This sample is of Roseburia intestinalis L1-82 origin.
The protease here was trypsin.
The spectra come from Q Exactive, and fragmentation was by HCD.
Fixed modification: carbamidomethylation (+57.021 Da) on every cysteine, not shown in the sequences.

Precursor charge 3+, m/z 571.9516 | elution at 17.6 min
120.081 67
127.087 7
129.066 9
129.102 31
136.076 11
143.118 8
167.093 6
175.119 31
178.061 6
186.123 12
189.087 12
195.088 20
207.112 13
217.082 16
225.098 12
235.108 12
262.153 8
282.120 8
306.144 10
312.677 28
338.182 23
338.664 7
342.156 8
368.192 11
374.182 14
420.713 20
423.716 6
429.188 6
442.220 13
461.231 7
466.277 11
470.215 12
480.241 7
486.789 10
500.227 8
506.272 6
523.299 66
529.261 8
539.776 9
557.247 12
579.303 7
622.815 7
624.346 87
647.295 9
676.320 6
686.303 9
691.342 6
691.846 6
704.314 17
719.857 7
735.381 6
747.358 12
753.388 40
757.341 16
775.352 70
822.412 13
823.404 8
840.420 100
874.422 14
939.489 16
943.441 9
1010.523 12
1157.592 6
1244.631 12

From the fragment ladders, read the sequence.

The precursor sits at m/z 571.9516 with charge 3+, so the neutral mass is 1712.833 Da.

y-ion series, C-terminus onward, starting at 19.018 (water plus a proton):
y1 175.119: +156.101 = R
y2 338.182: +163.063 = Y
y3 466.277: +128.095 = K
y4 523.299: +57.022 = G
y5 624.346: +101.047 = T
y6 753.388: +129.042 = E
y7 840.420: +87.032 = S
y8 939.489: +99.069 = V
y9 1010.523: +71.034 = A
y10 1157.592: +147.069 = F
y11 1244.631: +87.039 = S
From the last y ion to the whole peptide (MH+): 469.21 = an unresolved gap

b ladder as read from the N-terminus, with a proton (1.007) as the base:
b? 129.066: +128.059 = a gap consistent with Q, or A + G
b? 470.215: +341.149 = an unresolved gap
b? 557.247: +87.032 = S
b? 704.314: +147.067 = F
b? 775.352: +71.038 = A
b? 874.422: +99.070 = V

What the steps support is [128.059 Da][341.149 Da]SFAVSETGKYR; they leave the rest open.

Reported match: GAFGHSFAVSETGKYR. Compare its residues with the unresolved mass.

The gap of 128.059 is GA, calculated 128.059.
The gap of 341.149 is FGH, calculated 341.149.
Peptide mass: 1712.827 Da (calculated).

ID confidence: 0.99
Explained peaks: {"175.12": "y1+ +R", "338.18": "y2+ +Y", "466.28": "y3+ +K", "523.30": "y4+ +G", "262.15": "y4++", "624.35": "y5+ +T", "312.68": "y5++", "753.39": "y6+ +E", "840.42": "y7+ +S", "420.71": "y7++", "939.49": "y8+ +V", "1010.52": "y9+ +A", "1157.59": "y10+ +F", "579.30": "y10++", "1244.63": "y11+ +S", "622.82": "y11++", "691.34": "y12++ +H", "719.86": "y13++ +G", "480.24": "y13+++", "529.26": "y14+++ +F", "129.07": "b2+ +GA", "470.22": "b5+ +FGH", "557.25": "b6+ +S", "704.31": "b7+ +F", "775.35": "b8+ +A", "874.42": "b9+ +V", "506.27": "y4-NH3+", "735.38": "y6-H2O+", "368.19": "y6-H2O++", "822.41": "y7-H2O+", "686.30": "b7-H2O+", "757.34": "b8-H2O+", "943.44": "b10-H2O+", "442.22": "a5+", "676.32": "a7+", "747.36": "a8+", "167.09": "internal GH-CO", "186.12": "internal GK", "189.09": "internal SE-CO", "195.09": "internal GH", "207.11": "internal SF-CO", "217.08": "internal SE", "225.10": "internal HS", "235.11": "internal SF", "282.12": "internal GHS", "306.14": "internal SFA", "342.16": "internal FGH", "429.19": "internal FGHS", "120.08": "immonium F", "136.08": "immonium Y", "691.85": "y12++ 13C"}